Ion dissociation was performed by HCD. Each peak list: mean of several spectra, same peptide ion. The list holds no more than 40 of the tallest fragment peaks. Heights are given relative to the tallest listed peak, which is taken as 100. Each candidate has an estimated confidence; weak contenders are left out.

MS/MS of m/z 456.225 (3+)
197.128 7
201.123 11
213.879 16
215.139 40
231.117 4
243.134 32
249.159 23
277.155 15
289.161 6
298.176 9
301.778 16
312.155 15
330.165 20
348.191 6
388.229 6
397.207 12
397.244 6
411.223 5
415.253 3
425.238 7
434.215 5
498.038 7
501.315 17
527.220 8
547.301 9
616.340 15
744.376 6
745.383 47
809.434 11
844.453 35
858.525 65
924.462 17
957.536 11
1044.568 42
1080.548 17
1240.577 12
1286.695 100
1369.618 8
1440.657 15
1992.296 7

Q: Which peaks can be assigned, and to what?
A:
745.383 y6
215.139 a2
844.453 y7
243.134 b2
501.315 y4
616.340 y5
312.155 b3-H3PO4
957.536 y8
425.238 b4-H3PO4
289.161 y2
388.229 y3

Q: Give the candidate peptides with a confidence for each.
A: LES[+79.9663]LVEDLVNR [high]

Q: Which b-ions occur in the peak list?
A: b2.

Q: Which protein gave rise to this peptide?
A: Chaperone protein DnaK (dnaK, P0A6Y8), residues 305 to 315.

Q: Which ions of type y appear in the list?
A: y2, y3, y4, y5, y6, y7 and y8.

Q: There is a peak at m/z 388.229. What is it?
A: Ion: y3. m/z: 388.229. Corresponds to the last 3 residues (VNR), charge 1+.